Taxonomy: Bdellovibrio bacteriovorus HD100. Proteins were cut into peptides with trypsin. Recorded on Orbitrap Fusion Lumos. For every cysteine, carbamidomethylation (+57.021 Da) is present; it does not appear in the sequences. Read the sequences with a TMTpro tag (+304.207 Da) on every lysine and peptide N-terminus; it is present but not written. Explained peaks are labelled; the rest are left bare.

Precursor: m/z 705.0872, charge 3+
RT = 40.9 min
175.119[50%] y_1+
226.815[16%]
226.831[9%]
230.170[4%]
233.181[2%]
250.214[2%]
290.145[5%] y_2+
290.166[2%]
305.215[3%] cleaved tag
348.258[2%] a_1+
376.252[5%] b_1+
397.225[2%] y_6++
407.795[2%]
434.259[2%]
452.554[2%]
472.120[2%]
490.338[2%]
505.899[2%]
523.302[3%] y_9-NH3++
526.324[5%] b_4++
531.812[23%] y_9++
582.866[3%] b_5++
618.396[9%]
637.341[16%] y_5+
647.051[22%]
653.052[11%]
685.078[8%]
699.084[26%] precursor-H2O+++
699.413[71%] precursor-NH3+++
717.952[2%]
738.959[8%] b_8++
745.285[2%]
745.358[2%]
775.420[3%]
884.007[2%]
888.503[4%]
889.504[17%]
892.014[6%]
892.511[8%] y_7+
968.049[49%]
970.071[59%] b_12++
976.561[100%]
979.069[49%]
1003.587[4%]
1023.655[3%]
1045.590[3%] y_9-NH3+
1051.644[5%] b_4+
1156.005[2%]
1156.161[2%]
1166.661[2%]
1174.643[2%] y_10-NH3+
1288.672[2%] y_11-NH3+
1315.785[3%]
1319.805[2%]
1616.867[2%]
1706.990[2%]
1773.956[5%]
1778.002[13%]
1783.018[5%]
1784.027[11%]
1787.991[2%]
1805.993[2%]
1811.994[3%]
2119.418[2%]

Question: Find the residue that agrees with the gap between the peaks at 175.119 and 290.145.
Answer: The match is aspartate (D): gap 115.026, residue mass 115.027.

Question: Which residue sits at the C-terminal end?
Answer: R (arginine).

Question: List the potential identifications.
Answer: AKNEIGVRPLHDR, 99%

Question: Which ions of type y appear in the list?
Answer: y1, y2, y5, y6, y7 and y9.

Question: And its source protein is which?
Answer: Co-chaperonin GroES (groES, Q6MRI2), residues 2 to 14.

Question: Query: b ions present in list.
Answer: b1, b4, b5, b8 and b12.